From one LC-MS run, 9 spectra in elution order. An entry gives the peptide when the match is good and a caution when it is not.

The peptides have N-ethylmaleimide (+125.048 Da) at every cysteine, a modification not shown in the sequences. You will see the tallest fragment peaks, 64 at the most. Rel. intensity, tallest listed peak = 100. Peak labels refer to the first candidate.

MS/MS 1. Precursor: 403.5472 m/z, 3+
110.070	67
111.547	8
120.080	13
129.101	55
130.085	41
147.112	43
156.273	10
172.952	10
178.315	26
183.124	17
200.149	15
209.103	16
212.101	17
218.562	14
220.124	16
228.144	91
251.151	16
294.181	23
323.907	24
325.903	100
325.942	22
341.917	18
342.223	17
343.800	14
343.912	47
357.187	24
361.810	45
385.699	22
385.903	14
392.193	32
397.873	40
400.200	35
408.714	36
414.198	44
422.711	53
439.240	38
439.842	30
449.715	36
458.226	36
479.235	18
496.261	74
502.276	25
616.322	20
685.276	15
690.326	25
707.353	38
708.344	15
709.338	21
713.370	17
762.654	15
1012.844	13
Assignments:
147.112 y1
294.181 y2
502.276 y4
616.322 y5
713.370 y6
357.187 y6(2+)
385.699 y7(2+)
228.144 b2
439.240 b4
220.124 b4(2+)
496.261 b5
707.353 b7
422.711 b8(2+)
458.226 b9(2+)
129.101 y1-18
130.085 y1-17
479.235 b5-17
690.326 b7-17
414.198 b8-17(2+)
449.715 b9-17(2+)
200.149 a2
397.873 parent-17(3+)
209.103 internal HA
212.101 internal PN
110.070 immonium H
120.080 immonium F
Ranked matches:
- RAPNGPNHAFK, probability 0.99
Matched intensity: 60%

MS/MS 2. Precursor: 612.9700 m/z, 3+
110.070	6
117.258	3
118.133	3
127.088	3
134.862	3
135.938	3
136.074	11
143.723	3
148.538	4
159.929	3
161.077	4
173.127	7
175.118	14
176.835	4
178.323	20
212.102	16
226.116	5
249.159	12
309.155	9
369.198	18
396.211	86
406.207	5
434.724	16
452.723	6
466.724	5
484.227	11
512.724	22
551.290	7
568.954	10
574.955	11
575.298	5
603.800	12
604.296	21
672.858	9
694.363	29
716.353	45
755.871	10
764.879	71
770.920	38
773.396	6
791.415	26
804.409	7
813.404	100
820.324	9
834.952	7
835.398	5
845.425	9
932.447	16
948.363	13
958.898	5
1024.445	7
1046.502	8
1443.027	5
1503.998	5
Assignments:
175.118 y1
369.198 y3
484.227 y4
694.363 y6
791.415 y7
396.211 y7(2+)
716.353 y15(2+)
764.879 y16(2+)
813.404 y17(2+)
574.955 y18(3+)
212.102 b3
309.155 b4
406.207 b5
1046.502 b13
755.871 y16-18(2+)
804.409 y17-18(2+)
110.070 immonium H
Ranked matches:
- GGPPPPPTGGSGSPPIN[+0.9840]GHR, probability 0.90
Matched intensity: 59%

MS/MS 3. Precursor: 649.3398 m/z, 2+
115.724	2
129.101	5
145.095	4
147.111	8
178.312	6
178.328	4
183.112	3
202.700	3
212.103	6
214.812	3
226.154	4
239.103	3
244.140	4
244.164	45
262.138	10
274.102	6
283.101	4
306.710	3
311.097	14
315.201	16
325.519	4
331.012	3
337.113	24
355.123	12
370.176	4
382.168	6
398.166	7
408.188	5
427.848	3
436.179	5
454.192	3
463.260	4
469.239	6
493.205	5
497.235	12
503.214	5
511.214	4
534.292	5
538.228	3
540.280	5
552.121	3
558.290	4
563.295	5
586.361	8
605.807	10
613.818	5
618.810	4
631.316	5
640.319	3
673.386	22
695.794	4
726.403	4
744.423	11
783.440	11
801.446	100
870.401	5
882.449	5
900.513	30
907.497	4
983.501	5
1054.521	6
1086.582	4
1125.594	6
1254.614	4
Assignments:
147.111 y1
244.164 y2
315.201 y3
586.361 y6
673.386 y7
744.423 y8
801.446 y9
900.513 y10
1125.594 y13
563.295 y13(2+)
613.818 y14(2+)
398.166 b5
497.235 b6
870.401 b11
1054.521 b13
129.101 y1-18
226.154 y2-18
726.403 y8-18
783.440 y9-18
212.103 b3-18
145.095 a2
469.239 a6
Ranked matches:
- ATGGE[-18.0106]VGASSALAPK, probability 0.40
- AT[-18.0106]GGEVGASSALAPK, probability 0.30

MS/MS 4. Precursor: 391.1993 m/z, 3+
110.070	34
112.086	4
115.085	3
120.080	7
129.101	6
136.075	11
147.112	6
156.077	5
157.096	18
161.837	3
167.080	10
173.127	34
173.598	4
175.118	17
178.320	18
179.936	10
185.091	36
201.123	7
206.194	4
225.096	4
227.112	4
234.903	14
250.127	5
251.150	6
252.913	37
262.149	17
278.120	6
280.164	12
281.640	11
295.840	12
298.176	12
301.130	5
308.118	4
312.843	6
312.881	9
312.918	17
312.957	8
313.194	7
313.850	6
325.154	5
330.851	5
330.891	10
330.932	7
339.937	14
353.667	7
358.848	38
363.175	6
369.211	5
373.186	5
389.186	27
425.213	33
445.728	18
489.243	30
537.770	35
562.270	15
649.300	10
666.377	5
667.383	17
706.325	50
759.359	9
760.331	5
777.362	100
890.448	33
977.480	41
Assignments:
175.118 y1
262.149 y2
425.213 y3
562.270 y4
281.640 y4(2+)
649.300 y5
325.154 y5(2+)
706.325 y6
353.667 y6(2+)
777.362 y7
389.186 y7(2+)
890.448 y8
445.728 y8(2+)
977.480 y9
489.243 y9(2+)
537.770 y10(2+)
358.848 y10(3+)
759.359 y7-18
760.331 y7-17
157.096 internal PS-28
167.080 internal PS-18
173.127 internal SI-28
185.091 internal PS
201.123 internal SI
225.096 internal SH
280.164 internal PSI-18
298.176 internal PSI
301.130 internal HY
369.211 internal PSIA
110.070 immonium H
112.086 immonium R-17
136.075 immonium Y
Ranked matches:
- PPSIAGSHYSR, probability 0.99
Matched intensity: 72%

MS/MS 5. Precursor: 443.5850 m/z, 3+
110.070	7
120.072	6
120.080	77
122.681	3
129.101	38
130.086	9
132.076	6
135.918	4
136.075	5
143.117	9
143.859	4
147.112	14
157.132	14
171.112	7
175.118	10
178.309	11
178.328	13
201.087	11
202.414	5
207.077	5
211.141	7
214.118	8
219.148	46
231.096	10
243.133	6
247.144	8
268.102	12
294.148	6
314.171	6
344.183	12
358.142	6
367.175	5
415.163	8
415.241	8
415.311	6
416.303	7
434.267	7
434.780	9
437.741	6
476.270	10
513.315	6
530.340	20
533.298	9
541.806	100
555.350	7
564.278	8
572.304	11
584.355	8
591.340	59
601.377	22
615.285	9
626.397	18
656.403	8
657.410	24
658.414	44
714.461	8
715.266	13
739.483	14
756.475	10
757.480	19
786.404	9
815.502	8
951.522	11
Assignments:
147.112 y1
530.340 y4
601.377 y5
714.461 y6
815.502 y7
541.806 y9(2+)
591.340 y10(2+)
247.144 b2
615.285 b5
129.101 y1-18
130.086 y1-17
513.315 y4-17
584.355 y5-17
476.270 y8-17(2+)
533.298 y9-17(2+)
219.148 a2
214.118 internal VN
268.102 internal NH[+15.9949]
367.175 internal VNH[+15.9949]
110.070 immonium H
120.080 immonium F
Ranked matches:
- FVNH[+15.9949]TLANLRK, probability 0.75

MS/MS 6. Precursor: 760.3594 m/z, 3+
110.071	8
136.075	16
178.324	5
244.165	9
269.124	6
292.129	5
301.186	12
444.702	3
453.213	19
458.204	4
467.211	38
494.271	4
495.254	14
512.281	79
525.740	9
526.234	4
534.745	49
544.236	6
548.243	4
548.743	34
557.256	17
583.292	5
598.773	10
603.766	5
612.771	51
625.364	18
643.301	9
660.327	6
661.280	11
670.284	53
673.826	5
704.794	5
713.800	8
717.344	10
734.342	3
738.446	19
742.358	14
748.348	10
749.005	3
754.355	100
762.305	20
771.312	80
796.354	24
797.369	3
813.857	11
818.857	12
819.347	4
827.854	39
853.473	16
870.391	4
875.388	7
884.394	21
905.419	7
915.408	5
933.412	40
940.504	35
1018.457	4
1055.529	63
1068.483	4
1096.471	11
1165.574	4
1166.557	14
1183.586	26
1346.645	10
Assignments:
244.165 y2
301.186 y3
512.281 y5
625.364 y6
738.446 y7
853.473 y8
940.504 y9
1055.529 y10
1183.586 y11
1346.645 y12
673.826 y12(2+)
742.358 y13(2+)
717.344 y18(3+)
544.236 b4
643.301 b5
796.354 b6
933.412 b7
467.211 b7(2+)
1096.471 b8
548.743 b8(2+)
612.771 b9(2+)
670.284 b10(2+)
713.800 b11(2+)
771.312 b12(2+)
827.854 b13(2+)
884.394 b14(2+)
1018.457 b17(2+)
495.254 y5-17
1165.574 y11-18
1166.557 y11-17
583.292 y11-18(2+)
269.124 b2-17
915.408 b7-18
458.204 b7-18(2+)
603.766 b9-18(2+)
661.280 b10-18(2+)
704.794 b11-18(2+)
762.305 b12-18(2+)
818.857 b13-18(2+)
819.347 b13-17(2+)
875.388 b14-18(2+)
905.419 a7
1068.483 a8
754.355 parent-18(3+)
292.129 internal YQ
110.071 immonium H
136.075 immonium Y
Ranked matches:
- EREEVH[+15.9949]HYQDSDLLPNGPK, probability 0.90
Matched intensity: 86%

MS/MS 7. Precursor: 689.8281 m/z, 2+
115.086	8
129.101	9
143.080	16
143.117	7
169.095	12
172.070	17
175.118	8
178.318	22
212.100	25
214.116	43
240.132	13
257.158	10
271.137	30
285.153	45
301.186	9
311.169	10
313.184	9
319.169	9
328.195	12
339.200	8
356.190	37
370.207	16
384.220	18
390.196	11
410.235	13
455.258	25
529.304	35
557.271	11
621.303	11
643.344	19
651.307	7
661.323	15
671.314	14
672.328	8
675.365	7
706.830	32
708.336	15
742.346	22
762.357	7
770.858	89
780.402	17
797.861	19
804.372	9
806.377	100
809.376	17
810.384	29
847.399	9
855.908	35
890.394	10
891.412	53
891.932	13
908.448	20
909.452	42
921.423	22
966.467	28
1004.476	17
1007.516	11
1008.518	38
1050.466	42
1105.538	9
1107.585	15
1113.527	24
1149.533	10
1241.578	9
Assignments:
390.196 y4
675.365 y7
921.423 y9
1050.466 y10
1149.533 y11
129.101 y1-18
212.100 b3-18
311.169 b4-18
Ranked matches:
- ASAVEDMTAIGEGK, probability 0.85
Matched intensity: 10%

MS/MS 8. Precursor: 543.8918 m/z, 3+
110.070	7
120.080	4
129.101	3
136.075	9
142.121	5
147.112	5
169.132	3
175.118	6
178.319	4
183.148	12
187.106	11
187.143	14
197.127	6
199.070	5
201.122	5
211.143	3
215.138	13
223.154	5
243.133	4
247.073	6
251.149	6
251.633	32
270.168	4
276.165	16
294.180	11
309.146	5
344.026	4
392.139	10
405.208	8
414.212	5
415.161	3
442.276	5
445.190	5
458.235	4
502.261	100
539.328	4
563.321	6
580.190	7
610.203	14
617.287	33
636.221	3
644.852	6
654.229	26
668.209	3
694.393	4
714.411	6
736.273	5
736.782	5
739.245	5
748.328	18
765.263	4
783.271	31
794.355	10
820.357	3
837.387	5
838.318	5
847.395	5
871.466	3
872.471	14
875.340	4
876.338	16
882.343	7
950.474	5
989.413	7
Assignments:
175.118 y1
276.165 y2
405.208 y3
502.261 y4
251.633 y4(2+)
617.287 y5
309.146 y5(2+)
748.328 y6
847.395 y7
215.138 b2
654.229 b6
783.271 b7
882.343 b8
197.127 b2-18
636.221 b6-18
765.263 b7-18
187.143 a2
243.133 internal IE
247.073 internal MD
Ranked matches:
- LTASDIEVMDPETR with an iron(III) ion in place of three protons (+52.911 Da) (unlocalised), probability 0.90

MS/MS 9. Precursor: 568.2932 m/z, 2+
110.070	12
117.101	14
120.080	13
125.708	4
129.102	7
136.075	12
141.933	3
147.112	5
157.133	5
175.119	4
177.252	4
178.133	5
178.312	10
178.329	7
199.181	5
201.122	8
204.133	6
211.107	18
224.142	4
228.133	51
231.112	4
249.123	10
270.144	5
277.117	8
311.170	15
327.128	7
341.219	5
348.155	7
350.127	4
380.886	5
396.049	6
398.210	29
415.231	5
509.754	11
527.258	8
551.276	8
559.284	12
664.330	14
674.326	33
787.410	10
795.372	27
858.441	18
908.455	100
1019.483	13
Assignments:
147.112 y1
204.133 y2
664.330 y5
795.372 y6
908.455 y7
228.133 b2
341.219 b3
129.102 y1-18
1019.483 y8-17
509.754 y8-18(2+)
211.107 b2-17
559.284 parent-18(2+)
Ranked matches:
- VQLMEW[+31.9898]LGK, probability 0.85
Matched intensity: 48%

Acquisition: Organisms in this study: Yarrowia lipolytica and Rhodotorula toruloides. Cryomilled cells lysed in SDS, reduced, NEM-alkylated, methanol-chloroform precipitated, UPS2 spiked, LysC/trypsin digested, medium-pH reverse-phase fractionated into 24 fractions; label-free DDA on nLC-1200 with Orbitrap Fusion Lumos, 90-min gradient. Conditions of this sample: strain: IFO0880; material: cells; method: label-free data-dependent acquisition, Orbitrap Fusion Lumos. The enzyme used for digestion was trypsin. Dissociation method: HCD.